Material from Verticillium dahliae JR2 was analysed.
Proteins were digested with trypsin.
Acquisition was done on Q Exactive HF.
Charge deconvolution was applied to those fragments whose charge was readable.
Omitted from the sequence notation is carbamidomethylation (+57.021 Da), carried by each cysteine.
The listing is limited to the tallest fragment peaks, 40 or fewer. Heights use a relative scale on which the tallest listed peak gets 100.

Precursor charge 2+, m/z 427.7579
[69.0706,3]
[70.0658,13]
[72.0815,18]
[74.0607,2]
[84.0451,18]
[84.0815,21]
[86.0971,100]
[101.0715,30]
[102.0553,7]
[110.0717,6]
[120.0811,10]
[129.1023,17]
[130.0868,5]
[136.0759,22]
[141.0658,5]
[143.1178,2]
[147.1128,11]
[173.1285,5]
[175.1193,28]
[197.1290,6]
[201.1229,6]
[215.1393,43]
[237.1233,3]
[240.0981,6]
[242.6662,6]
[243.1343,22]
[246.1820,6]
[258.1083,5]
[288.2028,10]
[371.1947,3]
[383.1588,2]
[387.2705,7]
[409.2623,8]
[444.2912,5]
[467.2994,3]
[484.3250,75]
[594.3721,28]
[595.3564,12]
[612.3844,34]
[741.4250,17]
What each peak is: 175.12 is y1, 288.20 is y2, 387.27 is y3, 484.33 is y4, 242.67 is y4++, 612.38 is y5, 741.43 is y6, 243.13 is b2, 371.19 is b3, 467.30 is y4-NH3, 595.36 is y5-NH3, 215.14 is a2, 197.13 is int PV, 240.10 is int EQ-H2O, 258.11 is int EQ, 70.07 is imm P, 72.08 is imm V, 84.05 is imm E-H2O, 86.10 is imm L/I, 101.07 is imm Q, 102.06 is imm E
Putative peptide: IEQPVIR
Assignment confidence: 0.99
Modifications: none
Elemental formula: C38H67N11O11
Precursor mass error: -1.1 ppm
Backbone bonds with an ion: 6 of 6
Peptide ends: one end was not made by the enzyme
Stretches of unproven order: none